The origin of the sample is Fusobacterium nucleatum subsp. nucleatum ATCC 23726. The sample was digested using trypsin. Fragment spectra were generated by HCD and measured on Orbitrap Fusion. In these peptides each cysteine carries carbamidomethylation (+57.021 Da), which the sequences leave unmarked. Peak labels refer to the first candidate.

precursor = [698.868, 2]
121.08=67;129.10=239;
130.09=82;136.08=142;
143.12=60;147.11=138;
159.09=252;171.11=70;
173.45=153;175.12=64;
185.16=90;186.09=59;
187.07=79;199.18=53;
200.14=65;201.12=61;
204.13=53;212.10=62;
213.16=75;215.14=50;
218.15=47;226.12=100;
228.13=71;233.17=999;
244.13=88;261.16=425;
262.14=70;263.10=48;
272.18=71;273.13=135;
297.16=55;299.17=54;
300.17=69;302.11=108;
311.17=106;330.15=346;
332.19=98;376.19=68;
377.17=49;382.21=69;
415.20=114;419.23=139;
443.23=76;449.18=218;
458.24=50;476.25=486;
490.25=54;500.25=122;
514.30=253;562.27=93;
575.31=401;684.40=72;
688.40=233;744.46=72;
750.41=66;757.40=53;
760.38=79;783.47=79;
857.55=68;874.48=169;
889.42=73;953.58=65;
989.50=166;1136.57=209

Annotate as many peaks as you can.
y1 147.11 | y3 332.19 | y4 419.23 | y5 476.25 | y6 575.31 | y7 688.40 | y8 874.48 | y9 989.50 | b2 261.16 | b10 1136.57 | y1-H2O 129.10 | y1-NH3 130.09 | y2-NH3 244.13 | y5-H2O 458.24 | a2 233.17 | int(LV-CO) 185.16 | int(AN) 186.09 | int(LV) 213.16 | int(FD) 263.10 | int(WL-CO) 272.18 | int(WL) 300.17 | int(DW) 302.11 | int(LFD) 376.19 | int(DWL) 415.20 | int(FDW) 449.18 | int(LFDW) 562.27 | imm W 159.09

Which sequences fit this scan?
1. FLFDWLVGSANK: 0.99

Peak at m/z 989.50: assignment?
m/z 989.50 is identified as y9, representing the last 9 residues (DWLVGSANK), charge 1+.